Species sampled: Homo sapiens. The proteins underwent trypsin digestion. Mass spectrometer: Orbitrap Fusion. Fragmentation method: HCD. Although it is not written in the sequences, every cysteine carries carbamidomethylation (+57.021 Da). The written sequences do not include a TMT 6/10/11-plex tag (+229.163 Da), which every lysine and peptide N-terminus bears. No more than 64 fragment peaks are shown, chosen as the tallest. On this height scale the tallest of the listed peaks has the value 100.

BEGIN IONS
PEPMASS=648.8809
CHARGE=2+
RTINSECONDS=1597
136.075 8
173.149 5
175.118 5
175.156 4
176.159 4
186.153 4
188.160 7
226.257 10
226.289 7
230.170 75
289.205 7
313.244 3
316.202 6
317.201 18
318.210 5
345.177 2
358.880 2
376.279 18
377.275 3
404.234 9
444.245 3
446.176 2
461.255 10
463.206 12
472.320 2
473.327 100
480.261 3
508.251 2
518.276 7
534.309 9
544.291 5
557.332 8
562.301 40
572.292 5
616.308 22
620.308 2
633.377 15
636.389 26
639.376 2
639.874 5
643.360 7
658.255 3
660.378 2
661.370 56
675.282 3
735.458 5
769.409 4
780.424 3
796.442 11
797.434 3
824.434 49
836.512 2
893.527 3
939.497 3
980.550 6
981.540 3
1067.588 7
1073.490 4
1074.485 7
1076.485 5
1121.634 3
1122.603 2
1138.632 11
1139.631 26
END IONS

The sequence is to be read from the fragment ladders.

Since the precursor at m/z 648.8809 has charge 2+, its neutral mass is 1295.747 Da.

The y-ion series, read from the C-terminus, with a start of 19.018 (water plus a proton):
y1 376.279: +357.261 = K(+229.16)
y2 473.327: +97.048 = P
y3 636.389: +163.062 = Y
y4 735.458: +99.069 = V
y5 836.512: +101.054 = T
y6 893.527: +57.015 = G
y7 980.550: +87.023 = S
From the final y ion to the full peptide (MH+): 316.20 = S with the terminal +229.16

b series read N-terminus first; origin at a proton (1.007):
b1 317.201: +316.194 = S with the terminal +229.16
b2 404.234: +87.033 = S
b3 461.255: +57.021 = G
b4 562.301: +101.046 = T
b5 661.370: +99.069 = V
b6 824.434: +163.064 = Y
From the final b ion to the whole peptide (MH+ minus water): 454.31 = a gap that may be K(+229.16) + P (this step gives no order)

The peptide SSGTVYPK is the match, with a theoretical mass of 1295.749 Da.

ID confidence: confident, 99%
Interpreted peaks: y2 = 473.327, whole tag = 230.170, b5 = 661.370, b6 = 824.434, b4 = 562.301, y3 = 636.389, y1 = 376.279, b1 = 317.201, a5 = 633.377, a6 = 796.442, b3 = 461.255, b2 = 404.234, a4 = 534.309, imm. Y = 136.075, a1 = 289.205, b5-18 = 643.360, y7 = 980.550, y4 = 735.458, b4-18 = 544.291, precursor-18^2 = 639.874, y6 = 893.527, y5 = 836.512, int SGTV = 345.177